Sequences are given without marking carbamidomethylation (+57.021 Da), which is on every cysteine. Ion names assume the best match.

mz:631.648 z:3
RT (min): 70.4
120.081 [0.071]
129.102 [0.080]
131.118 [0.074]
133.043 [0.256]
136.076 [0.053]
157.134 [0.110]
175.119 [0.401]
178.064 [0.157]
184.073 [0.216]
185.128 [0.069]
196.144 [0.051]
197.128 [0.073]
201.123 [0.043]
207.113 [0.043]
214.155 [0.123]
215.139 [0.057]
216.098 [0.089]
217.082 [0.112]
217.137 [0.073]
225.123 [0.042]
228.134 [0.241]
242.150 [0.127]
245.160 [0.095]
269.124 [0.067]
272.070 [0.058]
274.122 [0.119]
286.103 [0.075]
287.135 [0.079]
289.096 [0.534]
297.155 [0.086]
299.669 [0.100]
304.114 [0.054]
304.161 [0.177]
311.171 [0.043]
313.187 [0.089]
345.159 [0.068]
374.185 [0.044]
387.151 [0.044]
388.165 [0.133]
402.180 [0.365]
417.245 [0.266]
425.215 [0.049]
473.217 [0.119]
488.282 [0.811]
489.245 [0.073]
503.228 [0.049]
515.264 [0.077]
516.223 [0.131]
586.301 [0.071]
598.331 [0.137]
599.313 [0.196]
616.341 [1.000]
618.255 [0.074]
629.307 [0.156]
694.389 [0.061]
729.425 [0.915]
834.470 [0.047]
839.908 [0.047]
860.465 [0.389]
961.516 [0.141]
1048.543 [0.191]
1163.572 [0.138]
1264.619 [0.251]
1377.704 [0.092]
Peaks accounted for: 175.119 (y1 +R), 304.161 (y2 +E), 417.245 (y3 +I), 488.282 (y4 +A), 616.341 (y5 +Q), 729.425 (y6 +L), 860.465 (y7 +M), 961.516 (y8 +T), 1048.543 (y9 +S), 1163.572 (y10 +D), 1264.619 (y11 +T), 1377.704 (y12 +I), 228.134 (b2 +[+43.0058]-AL), 388.165 (b3 +C), 516.223 (b4 +Q), 629.307 (b5 +I), 287.135 (y2-17), 598.331 (y5-18), 599.313 (y5-17), 299.669 (y5-18^2+), 157.134 (internal AI-28), 185.128 (internal AI), 197.128 (internal IT-18), 214.155 (internal QI-28), 215.139 (internal IT), 217.082 (internal TD), 242.150 (internal QI), 274.122 (internal LC), 286.103 (internal TDS-18), 289.096 (internal CQ), 304.114 (internal TDS), 313.187 (internal LQA), 402.180 (internal LCQ), 503.228 (internal CQIT), 515.264 (internal LCQI), 133.043 (imm C(cam))
Matches:
- [+43.0058]-ALCQITDSTMLQAIER (confidence 0.99)
Mods: carbamylation on the N-terminus | Chemical formula: C77H133N23O28S2 | Calculated monoisotopic mass: 1891.9132 Da | Intensity explained: 80% | Protein match: Coatomer subunit gamma-1 (COPG1, Q9Y678) | Organism: Homo sapiens | Neutral mass: 1891.922 Da

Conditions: The sample was prepared from Homo sapiens. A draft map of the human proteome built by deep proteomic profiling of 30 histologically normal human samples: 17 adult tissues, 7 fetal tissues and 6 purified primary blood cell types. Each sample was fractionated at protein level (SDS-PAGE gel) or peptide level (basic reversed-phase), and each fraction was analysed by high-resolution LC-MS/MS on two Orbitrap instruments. The sample: clinical group: histologically normal; time: fetal; material: testis; extract: basic reversed-phase peptide fractionation; method: basic reversed-phase fractionation, LTQ Orbitrap Elite; fraction: 11. Digestion enzyme: trypsin. Fragmented by HCD.